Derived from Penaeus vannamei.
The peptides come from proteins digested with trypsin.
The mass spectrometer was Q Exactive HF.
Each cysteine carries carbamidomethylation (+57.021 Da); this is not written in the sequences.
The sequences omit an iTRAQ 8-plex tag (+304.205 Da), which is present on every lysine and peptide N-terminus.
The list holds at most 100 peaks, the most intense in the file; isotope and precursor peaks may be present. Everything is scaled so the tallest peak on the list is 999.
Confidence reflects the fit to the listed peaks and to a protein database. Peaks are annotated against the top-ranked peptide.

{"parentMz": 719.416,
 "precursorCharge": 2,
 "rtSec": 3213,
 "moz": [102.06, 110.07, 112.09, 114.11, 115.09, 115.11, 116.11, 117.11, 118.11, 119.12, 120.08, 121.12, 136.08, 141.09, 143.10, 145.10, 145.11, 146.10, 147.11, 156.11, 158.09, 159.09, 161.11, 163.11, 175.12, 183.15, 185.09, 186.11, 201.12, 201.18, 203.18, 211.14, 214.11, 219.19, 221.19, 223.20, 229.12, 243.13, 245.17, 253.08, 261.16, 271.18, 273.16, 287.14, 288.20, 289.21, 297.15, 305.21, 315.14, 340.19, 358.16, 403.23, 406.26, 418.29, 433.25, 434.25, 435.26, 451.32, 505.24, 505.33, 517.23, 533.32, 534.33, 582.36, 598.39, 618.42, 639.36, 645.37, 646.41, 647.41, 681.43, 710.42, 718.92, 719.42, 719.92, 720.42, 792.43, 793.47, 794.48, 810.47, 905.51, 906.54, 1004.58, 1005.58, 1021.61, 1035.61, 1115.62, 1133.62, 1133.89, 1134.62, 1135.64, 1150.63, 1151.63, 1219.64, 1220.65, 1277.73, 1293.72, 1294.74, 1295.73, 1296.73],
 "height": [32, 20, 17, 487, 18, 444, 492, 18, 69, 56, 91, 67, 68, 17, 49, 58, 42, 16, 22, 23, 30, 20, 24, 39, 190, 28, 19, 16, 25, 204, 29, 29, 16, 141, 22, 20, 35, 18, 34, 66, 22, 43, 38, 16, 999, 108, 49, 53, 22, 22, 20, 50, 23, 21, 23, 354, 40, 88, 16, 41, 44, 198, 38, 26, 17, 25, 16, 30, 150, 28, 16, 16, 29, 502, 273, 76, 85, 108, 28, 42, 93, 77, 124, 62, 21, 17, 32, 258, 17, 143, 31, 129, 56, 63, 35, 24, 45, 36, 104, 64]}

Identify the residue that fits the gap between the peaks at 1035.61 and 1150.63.
Spacing 115.02 -> aspartate (D), residue mass 115.03.

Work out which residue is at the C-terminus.
Arginine (R).

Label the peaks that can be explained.
  175.12 y1
  288.20 y2
  403.23 y3
  645.37 y5
  792.43 y6
  905.51 y7
  1004.58 y8
  434.25 b1
  533.32 b2
  646.41 b3
  793.47 b4
  1035.61 b6
  1150.63 b7
  158.09 y1-NH3
  271.18 y2-NH3
  406.26 a1
  505.33 a2
  618.42 a3
  710.42 prec-H2O++
  719.42 prec++
  229.12 int. DL
  243.13 int. LE
  261.16 int. IF
  358.16 int. LED
  102.06 immonium E
  112.09 immonium R-NH3
  305.21 tag ion
  114.11 tag reporter
  115.11 tag reporter
  116.11 tag reporter
  117.11 tag reporter
  118.11 tag reporter
  119.12 tag reporter
  121.12 tag reporter
  289.21 y2 13C
  435.26 b1 13C
  534.33 b2 13C
  647.41 b3 13C
  719.92 prec++ 13C
  720.42 prec++ 13C2
  794.48 b4 13C
  1005.58 y8 13C
  1151.63 b7 13C

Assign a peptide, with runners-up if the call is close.
EVIFLEDLR (99%)

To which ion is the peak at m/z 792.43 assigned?
m/z 792.43 represents y6, namely the last 6 residues (FLEDLR), charge 1+.

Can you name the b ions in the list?
b1, b2, b3, b4, b6 and b7.

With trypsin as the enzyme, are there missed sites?
Zero.